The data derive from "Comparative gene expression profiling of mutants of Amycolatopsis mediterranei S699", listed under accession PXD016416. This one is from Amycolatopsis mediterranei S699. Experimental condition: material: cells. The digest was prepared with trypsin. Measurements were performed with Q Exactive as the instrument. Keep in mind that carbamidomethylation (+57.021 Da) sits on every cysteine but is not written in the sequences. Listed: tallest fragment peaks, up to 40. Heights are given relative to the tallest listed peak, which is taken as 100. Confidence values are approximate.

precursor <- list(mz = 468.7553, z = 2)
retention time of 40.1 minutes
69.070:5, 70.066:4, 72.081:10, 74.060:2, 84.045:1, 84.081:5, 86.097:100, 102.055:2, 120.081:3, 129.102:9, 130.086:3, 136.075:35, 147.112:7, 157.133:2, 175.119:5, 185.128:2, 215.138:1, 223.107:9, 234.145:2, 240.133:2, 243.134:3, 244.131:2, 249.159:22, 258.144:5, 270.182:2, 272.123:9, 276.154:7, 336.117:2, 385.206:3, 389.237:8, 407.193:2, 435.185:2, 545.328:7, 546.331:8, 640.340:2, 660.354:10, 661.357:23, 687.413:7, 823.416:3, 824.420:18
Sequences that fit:
1) IYDGVLEK	0.99
Theoretical neutral mass: 935.4964 Da | Precursor mass error: -0.4 ppm | Intensity explained: 79% | Protein match: Polyketide cyclase (RAM_02265, A0A9R0NQT8) | Species: Amycolatopsis mediterranei
Interpreted peaks:
| m/z | ion |
|---|---|
| 72.081 | imm V |
| 84.045 | imm E-H2O |
| 84.081 | imm K-NH3 |
| 86.097 | imm L/I |
| 102.055 | imm E |
| 129.102 | y1-H2O |
| 130.086 | y1-NH3 |
| 136.075 | imm Y |
| 147.112 | y1 |
| 215.138 | int LE-CO |
| 243.134 | int LE |
| 249.159 | a2 |
| 258.144 | y2-H2O |
| 270.182 | int GVL |
| 272.123 | int DGV |
| 276.154 | y2 |
| 336.117 | int YDG |
| 385.206 | int DGVL |
| 389.237 | y3 |
| 435.185 | int YDGV |
| 545.328 | y5 |
| 660.354 | y6 |
| 661.357 | b6 |
| 823.416 | y7 |